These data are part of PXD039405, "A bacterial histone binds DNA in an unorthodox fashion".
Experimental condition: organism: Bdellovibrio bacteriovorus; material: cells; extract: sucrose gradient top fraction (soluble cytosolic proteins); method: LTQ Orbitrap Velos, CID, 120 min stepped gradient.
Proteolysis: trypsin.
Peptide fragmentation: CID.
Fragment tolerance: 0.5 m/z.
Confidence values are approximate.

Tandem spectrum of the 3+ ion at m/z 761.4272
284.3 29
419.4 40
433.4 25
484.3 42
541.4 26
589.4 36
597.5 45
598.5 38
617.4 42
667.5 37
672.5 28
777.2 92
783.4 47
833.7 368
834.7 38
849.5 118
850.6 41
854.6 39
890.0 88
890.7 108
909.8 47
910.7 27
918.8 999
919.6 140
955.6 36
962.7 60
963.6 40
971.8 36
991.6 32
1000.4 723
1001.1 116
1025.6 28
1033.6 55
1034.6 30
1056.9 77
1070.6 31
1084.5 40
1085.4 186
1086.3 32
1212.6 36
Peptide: LGLYGLLNLLQETAWIHAEK
Posterior probability: 0.99
Molecular formula: C107H168N26O29
Theoretical neutral mass: 2281.2471 Da
Precursor mass error: +5.6 ppm
Matched intensity: 72%
Bond coverage: 14 of 19
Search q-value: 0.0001
Protein: Acyl-[acyl-carrier-protein] thioesterase (B9G79_06780, A0A1Z3N760)
Location: 26-45
Organism: Bdellovibrio bacteriovorus
Order taken from the database: N8-L10, H17-K20
Labelled peaks:
m/z 284.3: b3
m/z 484.3: y4
m/z 589.4: a6
m/z 597.5: y5
m/z 617.4: b6
m/z 777.2: y13^2+
m/z 783.4: y6
m/z 833.7: y14^2+
m/z 854.6: y7
m/z 890.0: y15^2+
m/z 918.8: y16^2+
m/z 955.6: y8
m/z 1000.4: y17^2+
m/z 1056.9: y18^2+
m/z 1070.6: b10
m/z 1084.5: y9
m/z 1085.4: y19^2+
m/z 1212.6: y10